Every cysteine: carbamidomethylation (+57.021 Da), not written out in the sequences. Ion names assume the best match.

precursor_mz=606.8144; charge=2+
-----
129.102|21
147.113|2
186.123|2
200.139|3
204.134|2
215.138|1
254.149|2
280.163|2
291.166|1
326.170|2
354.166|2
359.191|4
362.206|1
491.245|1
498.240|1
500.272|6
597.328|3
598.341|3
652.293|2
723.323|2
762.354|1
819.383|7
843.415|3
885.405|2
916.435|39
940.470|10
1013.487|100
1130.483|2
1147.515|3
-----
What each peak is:
- 147.113: y1 +K
- 204.134: y2 +G
- 291.166: y3 +S
- 362.206: y4 +A
- 491.245: y5 +E
- 762.354: y8 +AAE
- 819.383: y9 +G
- 916.435: y10 +P
- 1013.487: y11 +P
- 200.139: b2 +AK
- 129.102: y1-H2O
- 186.123: y2-H2O
- 498.240: y11-H2O++
- 280.163: b3-NH3
Possible identities:
* AKPPGAAEEASGK (99%)
Bond coverage: 9 of 12
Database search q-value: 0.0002
Precursor neutral mass: 1211.614 Da
Residues the ladder does not order: A1-K2, A6-E8

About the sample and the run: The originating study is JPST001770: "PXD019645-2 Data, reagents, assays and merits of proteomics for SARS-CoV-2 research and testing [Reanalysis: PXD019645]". The enzyme used for digestion was trypsin. Run on Orbitrap Fusion Lumos.